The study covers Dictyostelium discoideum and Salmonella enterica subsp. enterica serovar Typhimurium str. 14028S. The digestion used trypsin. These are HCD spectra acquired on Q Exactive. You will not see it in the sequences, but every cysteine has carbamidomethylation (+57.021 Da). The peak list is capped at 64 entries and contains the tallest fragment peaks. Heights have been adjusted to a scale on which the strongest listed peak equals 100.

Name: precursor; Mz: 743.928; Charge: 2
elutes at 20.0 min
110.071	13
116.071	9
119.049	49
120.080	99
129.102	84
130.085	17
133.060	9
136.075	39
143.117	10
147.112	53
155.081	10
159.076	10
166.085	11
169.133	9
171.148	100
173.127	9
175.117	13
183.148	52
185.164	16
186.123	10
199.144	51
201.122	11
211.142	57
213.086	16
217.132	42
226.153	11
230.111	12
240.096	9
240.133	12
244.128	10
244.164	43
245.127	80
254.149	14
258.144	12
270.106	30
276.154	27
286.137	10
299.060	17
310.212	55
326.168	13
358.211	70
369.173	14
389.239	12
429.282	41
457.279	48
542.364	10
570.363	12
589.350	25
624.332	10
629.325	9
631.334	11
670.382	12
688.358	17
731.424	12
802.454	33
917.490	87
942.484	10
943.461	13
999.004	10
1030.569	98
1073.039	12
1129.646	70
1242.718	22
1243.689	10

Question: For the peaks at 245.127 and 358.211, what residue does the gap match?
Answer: The separation is 113.084, consistent with leucine or isoleucine (L/I) at residue mass 113.084.

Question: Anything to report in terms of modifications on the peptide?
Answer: No, none.

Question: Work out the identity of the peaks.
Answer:
mz,ion
120.08,imm(F)
129.10,y1-H2O
130.09,y1-NH3
147.11,y1
159.08,int. AS
173.13,int. SL-CO
183.15,int. PI-CO
201.12,int. SL
211.14,int. PI
217.13,a2
230.11,int. AAS
245.13,b2
258.14,y2-H2O
276.15,y2
310.21,int. PIV
358.21,b3
389.24,y3
429.28,a4
457.28,b4
542.36,a5
570.36,b5
589.35,y5
731.42,y7
802.45,y8
917.49,y9
1030.57,y10
1129.65,y11
1242.72,y12

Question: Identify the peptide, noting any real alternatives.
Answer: FPIVLDAAASLIEK (very high)

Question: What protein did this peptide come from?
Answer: Conditioned medium factor receptor 1 (cmfB, Q9U641, Dictyostelium discoideum), residues 443 to 456.

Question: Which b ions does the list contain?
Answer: b2, b3, b4 and b5.